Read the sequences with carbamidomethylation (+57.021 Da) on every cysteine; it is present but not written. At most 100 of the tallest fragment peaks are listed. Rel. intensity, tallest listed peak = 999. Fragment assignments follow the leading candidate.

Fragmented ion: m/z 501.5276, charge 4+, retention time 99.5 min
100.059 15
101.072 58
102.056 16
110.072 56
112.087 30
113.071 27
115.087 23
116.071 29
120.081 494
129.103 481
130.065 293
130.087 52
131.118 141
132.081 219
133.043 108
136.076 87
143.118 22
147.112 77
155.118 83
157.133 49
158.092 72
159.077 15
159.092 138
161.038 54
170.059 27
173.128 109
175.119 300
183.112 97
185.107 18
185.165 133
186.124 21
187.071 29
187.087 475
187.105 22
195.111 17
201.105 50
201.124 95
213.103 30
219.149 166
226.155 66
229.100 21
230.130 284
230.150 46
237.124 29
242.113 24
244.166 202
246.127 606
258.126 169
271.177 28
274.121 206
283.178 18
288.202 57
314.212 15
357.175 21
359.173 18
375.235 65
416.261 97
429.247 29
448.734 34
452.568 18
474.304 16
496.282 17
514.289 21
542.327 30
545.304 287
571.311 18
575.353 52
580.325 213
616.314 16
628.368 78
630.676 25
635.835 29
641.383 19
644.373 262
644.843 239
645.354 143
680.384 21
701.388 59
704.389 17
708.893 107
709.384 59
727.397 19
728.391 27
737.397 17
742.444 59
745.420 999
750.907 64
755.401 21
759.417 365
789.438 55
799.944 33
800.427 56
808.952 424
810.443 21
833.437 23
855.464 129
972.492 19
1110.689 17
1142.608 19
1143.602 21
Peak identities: 175.119 -> y1 +R, 288.202 -> y2 +L, 375.235 -> y3 +S, 474.304 -> y4 +V, 575.353 -> y5 +T, 704.389 -> y6 +E, 833.437 -> y7 +E, 580.325 -> y10²⁺ +GIR, 644.843 -> y11²⁺ +E, 708.893 -> y12²⁺ +K, 759.417 -> y13²⁺ +T, 808.952 -> y14²⁺ +V, 630.676 -> y16³⁺ +CI, 274.121 -> b2 +IC, 158.092 -> y1-NH3, 271.177 -> y2-NH3, 1142.608 -> y10-NH3, 635.835 -> y11-H2O²⁺, 750.907 -> y13-NH3²⁺, 799.944 -> y14-H2O²⁺, 246.127 -> a2, 102.056 -> E immonium, 112.087 -> R-NH3 immonium, 133.043 -> C(cam) immonium, 1143.602 -> y10-NH3 isotope
Suggested sequence: ICIVTKEGIREETVSLR
Match confidence: 0.99
Modified residues: only the fixed ones
Elemental formula: C85H151N25O28S
Theoretical neutral mass: 2002.0881 Da
Cleavages seen: 14 of 16
Taxon: Homo sapiens
Order not fixed by the main ion series: G8-R10

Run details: Species: Homo sapiens. Cytoplasmic protein fraction of PBMCs, tryptic digestion, shotgun LC-MS/MS on a Q Exactive. Sample conditions: material: peripheral blood mononuclear cells; treatment: inflammatory stimulation; extract: cytoplasmic protein fraction; method: Q Exactive, shotgun LC-MS/MS. The peptides come from proteins digested with trypsin. The fragmentation method was HCD.